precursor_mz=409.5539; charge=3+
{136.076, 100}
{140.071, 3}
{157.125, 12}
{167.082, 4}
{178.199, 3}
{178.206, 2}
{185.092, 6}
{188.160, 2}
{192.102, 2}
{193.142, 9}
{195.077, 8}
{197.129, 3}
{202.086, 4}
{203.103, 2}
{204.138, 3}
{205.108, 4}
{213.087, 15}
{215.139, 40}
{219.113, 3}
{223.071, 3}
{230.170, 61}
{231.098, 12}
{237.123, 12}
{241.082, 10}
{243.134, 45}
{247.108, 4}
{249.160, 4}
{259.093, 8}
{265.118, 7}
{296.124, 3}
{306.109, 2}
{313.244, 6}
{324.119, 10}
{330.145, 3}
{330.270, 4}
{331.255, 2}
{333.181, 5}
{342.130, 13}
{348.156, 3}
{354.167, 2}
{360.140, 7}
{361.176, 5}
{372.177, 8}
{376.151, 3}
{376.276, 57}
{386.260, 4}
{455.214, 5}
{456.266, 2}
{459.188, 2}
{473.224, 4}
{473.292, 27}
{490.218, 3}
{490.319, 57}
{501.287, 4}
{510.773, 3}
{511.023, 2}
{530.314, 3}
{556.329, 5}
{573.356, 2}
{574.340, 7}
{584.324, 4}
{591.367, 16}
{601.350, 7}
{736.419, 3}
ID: LEETYTNK[TMT6plex] [99%]
PTMs: a TMT 6/10/11-plex tag on K8
Molecular formula: C51[13C]4H88N11[15N]O19
Theoretical neutral mass: 1225.6393 Da
Protein's organism: Mus musculus
Measured neutral mass: 1225.640 Da
Residues whose order the peaks leave open: L1-E2
Fragment assignments:
{136.076, 100} "imm(Y)"
{140.071, 3} "unassigned"
{157.125, 12} "unassigned"
{167.082, 4} "unassigned"
{178.199, 3} "unassigned"
{178.206, 2} "unassigned"
{185.092, 6} "unassigned"
{188.160, 2} "unassigned"
{192.102, 2} "unassigned"
{193.142, 9} "unassigned"
{195.077, 8} "unassigned"
{197.129, 3} "unassigned"
{202.086, 4} "unassigned"
{203.103, 2} "internal ET-CO"
{204.138, 3} "unassigned"
{205.108, 4} "unassigned"
{213.087, 15} "internal ET-H2O"
{215.139, 40} "a2"
{219.113, 3} "unassigned"
{223.071, 3} "unassigned"
{230.170, 61} "tag ion"
{231.098, 12} "internal ET"
{237.123, 12} "internal TY-CO"
{241.082, 10} "internal EE-H2O"
{243.134, 45} "b2"
{247.108, 4} "internal TY-H2O"
{249.160, 4} "unassigned"
{259.093, 8} "internal EE"
{265.118, 7} "internal TY"
{296.124, 3} "unassigned"
{306.109, 2} "unassigned"
{313.244, 6} "unassigned"
{324.119, 10} "unassigned"
{330.145, 3} "unassigned"
{330.270, 4} "unassigned"
{331.255, 2} "unassigned"
{333.181, 5} "unassigned"
{342.130, 13} "internal EET-H2O"
{348.156, 3} "unassigned"
{354.167, 2} "b3-H2O"
{360.140, 7} "internal EET"
{361.176, 5} "unassigned"
{372.177, 8} "b3"
{376.151, 3} "unassigned"
{376.276, 57} "y1"
{386.260, 4} "unassigned"
{455.214, 5} "b4-H2O"
{456.266, 2} "unassigned"
{459.188, 2} "unassigned"
{473.224, 4} "b4"
{473.292, 27} "y2-NH3"
{490.218, 3} "unassigned"
{490.319, 57} "y2"
{501.287, 4} "unassigned"
{510.773, 3} "unassigned"
{511.023, 2} "unassigned"
{530.314, 3} "unassigned"
{556.329, 5} "unassigned"
{573.356, 2} "y3-H2O"
{574.340, 7} "y3-NH3"
{584.324, 4} "unassigned"
{591.367, 16} "y3"
{601.350, 7} "unassigned"
{736.419, 3} "y4-H2O"

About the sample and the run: Taxonomy: Mus musculus. Sample details: run type: fraction series; material: liver; genotype: Hlcs floxed; time: 24 h fasted; tmt mix: eGFP-injected control and iCre-injected Hlcs liver knockout; fraction: 4. The proteins had been digested by trypsin. Instrument = Orbitrap Fusion Lumos; fragmentation = HCD.